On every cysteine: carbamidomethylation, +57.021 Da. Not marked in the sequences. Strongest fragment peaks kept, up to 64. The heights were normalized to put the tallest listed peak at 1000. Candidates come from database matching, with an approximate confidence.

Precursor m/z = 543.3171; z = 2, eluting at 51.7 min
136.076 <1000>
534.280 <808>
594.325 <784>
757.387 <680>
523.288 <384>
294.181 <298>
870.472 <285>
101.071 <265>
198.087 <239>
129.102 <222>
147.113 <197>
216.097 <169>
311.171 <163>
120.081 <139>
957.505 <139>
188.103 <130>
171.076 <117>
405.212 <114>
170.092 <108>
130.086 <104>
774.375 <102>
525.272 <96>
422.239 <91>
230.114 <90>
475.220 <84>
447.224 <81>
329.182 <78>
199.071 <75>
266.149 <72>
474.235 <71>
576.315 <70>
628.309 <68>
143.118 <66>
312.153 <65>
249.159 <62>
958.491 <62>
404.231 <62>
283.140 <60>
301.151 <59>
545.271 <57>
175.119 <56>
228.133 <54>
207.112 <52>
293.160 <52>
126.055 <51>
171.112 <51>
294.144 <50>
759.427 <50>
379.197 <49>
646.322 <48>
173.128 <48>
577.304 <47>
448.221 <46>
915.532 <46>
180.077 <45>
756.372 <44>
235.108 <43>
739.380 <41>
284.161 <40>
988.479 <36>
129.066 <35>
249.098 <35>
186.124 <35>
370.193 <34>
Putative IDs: {"VAGVQIINSGK": "high"}
Modifications: none | Molecular formula: C47H84N14O15 | Precursor mass error: -4.1 ppm | Bonds covered: 5 of 10 | Neutral mass: 1084.620 Da
Assigned peaks:
136.076 <1000> "?"
534.280 <808> "?"
594.325 <784> "?"
757.387 <680> "?"
523.288 <384> "?"
294.181 <298> "?"
870.472 <285> "?"
101.071 <265> "immonium Q"
198.087 <239> "?"
129.102 <222> "y1-H2O"
147.113 <197> "y1"
216.097 <169> "?"
311.171 <163> "?"
120.081 <139> "?"
957.505 <139> "?"
188.103 <130> "?"
171.076 <117> "?"
405.212 <114> "y4"
170.092 <108> "?"
130.086 <104> "y1-NH3"
774.375 <102> "?"
525.272 <96> "?"
422.239 <91> "?"
230.114 <90> "?"
475.220 <84> "?"
447.224 <81> "?"
329.182 <78> "?"
199.071 <75> "?"
266.149 <72> "?"
474.235 <71> "?"
576.315 <70> "?"
628.309 <68> "?"
143.118 <66> "a2"
312.153 <65> "?"
249.159 <62> "?"
958.491 <62> "?"
404.231 <62> "?"
283.140 <60> "?"
301.151 <59> "?"
545.271 <57> "?"
175.119 <56> "?"
228.133 <54> "b3"
207.112 <52> "?"
293.160 <52> "?"
126.055 <51> "?"
171.112 <51> "b2"
294.144 <50> "?"
759.427 <50> "y7"
379.197 <49> "?"
646.322 <48> "?"
173.128 <48> "?"
577.304 <47> "?"
448.221 <46> "?"
915.532 <46> "y9"
180.077 <45> "?"
756.372 <44> "?"
235.108 <43> "?"
739.380 <41> "?"
284.161 <40> "?"
988.479 <36> "?"
129.066 <35> "?"
249.098 <35> "?"
186.124 <35> "y2-H2O"
370.193 <34> "?"
Probably co-isolated: QSLYATQFK, 2+, precursor 543.28. Ions: b2 216.097, y2 294.181, b3 329.182, y3 422.239, y4 523.288, y5 594.325, y6 757.387, y7 870.472, y8 957.505

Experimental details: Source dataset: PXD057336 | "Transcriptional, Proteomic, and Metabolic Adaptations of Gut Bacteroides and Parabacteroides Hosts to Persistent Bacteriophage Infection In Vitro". Pellets and lyophilized supernatants were lysed in SDS/TEAB, reduced with DTT, alkylated with IAA and trypsin-digested on S-Trap columns. 1D nanoLC-MS/MS ran on a 75 cm C18 column with a 140 min gradient on an Orbitrap Exploris 480, top-15 DDA. Digestion protease: trypsin. MS/MS on Orbitrap Exploris 480, fragmentation by HCD.